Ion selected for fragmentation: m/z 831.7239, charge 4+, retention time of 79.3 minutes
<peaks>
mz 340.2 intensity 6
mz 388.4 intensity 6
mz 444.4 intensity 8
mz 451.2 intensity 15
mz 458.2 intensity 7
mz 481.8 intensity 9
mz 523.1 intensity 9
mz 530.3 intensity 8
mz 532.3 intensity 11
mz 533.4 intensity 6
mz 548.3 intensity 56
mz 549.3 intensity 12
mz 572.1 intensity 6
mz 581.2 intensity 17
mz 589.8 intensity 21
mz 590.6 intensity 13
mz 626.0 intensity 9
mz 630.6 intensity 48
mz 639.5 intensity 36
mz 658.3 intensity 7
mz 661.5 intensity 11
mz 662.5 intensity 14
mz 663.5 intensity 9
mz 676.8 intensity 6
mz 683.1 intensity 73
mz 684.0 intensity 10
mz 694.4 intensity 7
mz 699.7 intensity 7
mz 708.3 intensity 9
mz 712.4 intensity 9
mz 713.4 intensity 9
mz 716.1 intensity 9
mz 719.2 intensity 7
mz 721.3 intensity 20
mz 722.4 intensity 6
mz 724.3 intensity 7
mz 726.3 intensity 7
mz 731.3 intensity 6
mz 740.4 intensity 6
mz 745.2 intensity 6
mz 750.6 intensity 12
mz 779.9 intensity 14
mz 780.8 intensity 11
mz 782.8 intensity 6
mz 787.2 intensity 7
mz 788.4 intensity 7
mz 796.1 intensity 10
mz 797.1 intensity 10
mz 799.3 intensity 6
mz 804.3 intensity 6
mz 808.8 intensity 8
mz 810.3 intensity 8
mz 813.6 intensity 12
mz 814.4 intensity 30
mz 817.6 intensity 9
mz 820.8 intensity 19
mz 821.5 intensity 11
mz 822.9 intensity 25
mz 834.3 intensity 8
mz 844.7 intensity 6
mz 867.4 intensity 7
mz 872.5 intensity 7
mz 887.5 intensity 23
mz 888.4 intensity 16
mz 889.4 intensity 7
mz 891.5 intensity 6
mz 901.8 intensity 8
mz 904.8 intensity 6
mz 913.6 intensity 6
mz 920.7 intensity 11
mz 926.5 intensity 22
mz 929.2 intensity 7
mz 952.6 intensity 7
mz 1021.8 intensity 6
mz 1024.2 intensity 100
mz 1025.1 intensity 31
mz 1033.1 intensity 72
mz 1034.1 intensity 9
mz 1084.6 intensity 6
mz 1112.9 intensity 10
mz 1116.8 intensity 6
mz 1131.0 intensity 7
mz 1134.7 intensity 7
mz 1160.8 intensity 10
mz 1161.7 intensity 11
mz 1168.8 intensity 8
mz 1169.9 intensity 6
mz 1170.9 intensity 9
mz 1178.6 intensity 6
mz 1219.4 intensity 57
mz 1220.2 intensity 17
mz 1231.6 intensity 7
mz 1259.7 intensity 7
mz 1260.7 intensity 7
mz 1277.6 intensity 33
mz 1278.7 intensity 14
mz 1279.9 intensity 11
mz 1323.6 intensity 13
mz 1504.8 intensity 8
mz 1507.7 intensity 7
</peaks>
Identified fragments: 451.2 [y1], 548.3 [y2], 661.5 [y3], 887.5 [y5], 444.4 [y5^2], 630.6 [y8^2], 1024.2 [y12^2], 683.1 [y12^3], 716.1 [y13^3], 721.3 [b4], 834.3 [b5], 1178.6 [b8], 1277.6 [b9], 639.5 [b9^2], 1033.1 [b13^2], 1219.4 [b16^2], 530.3 [y2-H2O], 1260.7 [b9-NH3], 1323.6 [b18-NH3^2 or b18-H2O^2], 549.3 [y2 M+1], 722.4 [b4 M+1], 888.4 [y5 M+1], 1278.7 [b9 M+1]
Candidate: (+304.21)-MTAILQTDVPEEK(+304.21)PFQPELPK(+304.21)
Reliability: high
Mods: a TMTpro tag on the N-terminus, a TMTpro tag on K13 and a TMTpro tag on K21; Elemental formula: C133[13C]21H250N28[15N]6O43S; Theoretical neutral mass: 3322.8668 Da; Error: -0.1 ppm; Share of listed intensity explained: 47%; Backbone bonds with an ion: 9 of 20; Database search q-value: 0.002; Protein's organism: Homo sapiens; Precursor neutral mass: 3322.866 Da; Residues the ladder does not order: M1-I4, Q6-D8, P10-K13, P14-Q16, P17-E18

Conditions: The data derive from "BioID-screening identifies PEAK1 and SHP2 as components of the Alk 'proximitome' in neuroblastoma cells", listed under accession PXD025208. Sample: Homo sapiens. Experimental condition: strain: neuroblastoma cell line expressing inducible ALK-BirA*; material: cells; extract: streptavidin pull-down of biotinylated proteins. The peptides come from proteins digested with trypsin. Measured on Orbitrap Fusion Lumos (CID). MS2 resolution: low (0.5 m/z tolerance).